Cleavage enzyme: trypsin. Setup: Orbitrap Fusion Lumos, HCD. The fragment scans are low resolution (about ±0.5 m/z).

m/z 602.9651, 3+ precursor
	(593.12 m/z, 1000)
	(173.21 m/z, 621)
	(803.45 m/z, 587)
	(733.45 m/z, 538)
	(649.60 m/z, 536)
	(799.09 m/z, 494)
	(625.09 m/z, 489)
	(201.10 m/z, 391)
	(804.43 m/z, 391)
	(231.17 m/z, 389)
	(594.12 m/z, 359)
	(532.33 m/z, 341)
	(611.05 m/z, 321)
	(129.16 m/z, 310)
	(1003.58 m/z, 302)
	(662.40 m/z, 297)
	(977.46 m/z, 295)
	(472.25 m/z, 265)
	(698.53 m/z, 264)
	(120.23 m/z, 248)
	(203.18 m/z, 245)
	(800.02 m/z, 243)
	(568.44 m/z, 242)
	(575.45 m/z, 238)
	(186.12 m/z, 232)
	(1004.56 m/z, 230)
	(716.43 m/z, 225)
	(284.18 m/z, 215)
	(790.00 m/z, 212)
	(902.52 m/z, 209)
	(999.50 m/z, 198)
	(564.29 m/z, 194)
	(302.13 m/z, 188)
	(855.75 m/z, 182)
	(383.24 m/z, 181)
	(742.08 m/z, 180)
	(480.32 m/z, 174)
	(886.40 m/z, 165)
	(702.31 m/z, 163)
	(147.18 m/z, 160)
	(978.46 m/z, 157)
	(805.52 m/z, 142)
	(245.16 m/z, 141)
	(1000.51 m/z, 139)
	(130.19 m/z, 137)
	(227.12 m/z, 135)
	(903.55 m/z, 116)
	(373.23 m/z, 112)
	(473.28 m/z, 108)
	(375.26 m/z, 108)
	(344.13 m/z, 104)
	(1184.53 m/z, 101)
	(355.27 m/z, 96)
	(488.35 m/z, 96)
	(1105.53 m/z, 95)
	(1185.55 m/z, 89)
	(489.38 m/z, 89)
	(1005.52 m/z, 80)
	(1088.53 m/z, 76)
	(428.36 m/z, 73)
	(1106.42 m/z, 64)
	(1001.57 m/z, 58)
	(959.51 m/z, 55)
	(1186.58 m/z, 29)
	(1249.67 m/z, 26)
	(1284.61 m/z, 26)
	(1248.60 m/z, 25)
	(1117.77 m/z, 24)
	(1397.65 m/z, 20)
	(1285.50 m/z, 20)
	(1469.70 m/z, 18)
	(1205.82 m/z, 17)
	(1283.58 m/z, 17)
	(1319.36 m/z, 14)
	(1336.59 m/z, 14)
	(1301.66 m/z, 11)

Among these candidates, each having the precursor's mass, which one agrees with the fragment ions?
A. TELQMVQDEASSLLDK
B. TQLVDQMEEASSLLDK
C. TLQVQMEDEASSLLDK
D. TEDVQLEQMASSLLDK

A, i.e. TELQMVQDEASSLLDK. Matching the b and y ions to the spectrum gives 14 for A, 7 for B, 10 for C and 8 for D.

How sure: 99%
Peaks accounted for: 147.18 -> y1, 375.26 -> y3, 488.35 -> y4, 575.45 -> y5, 662.40 -> y6, 733.45 -> y7, 977.46 -> y9, 1105.53 -> y10, 231.17 -> b2, 344.13 -> b3, 472.25 -> b4, 302.13 -> b5²⁺, 702.31 -> b6, 129.16 -> y1-H2O, 716.43 -> y7-NH3, 959.51 -> y9-H2O, 480.32 -> y9-H2O²⁺, 1088.53 -> y10-NH3, 564.29 -> b10-H2O²⁺, 203.18 -> a2, 978.46 -> y9 isotope, 1106.42 -> y10 isotope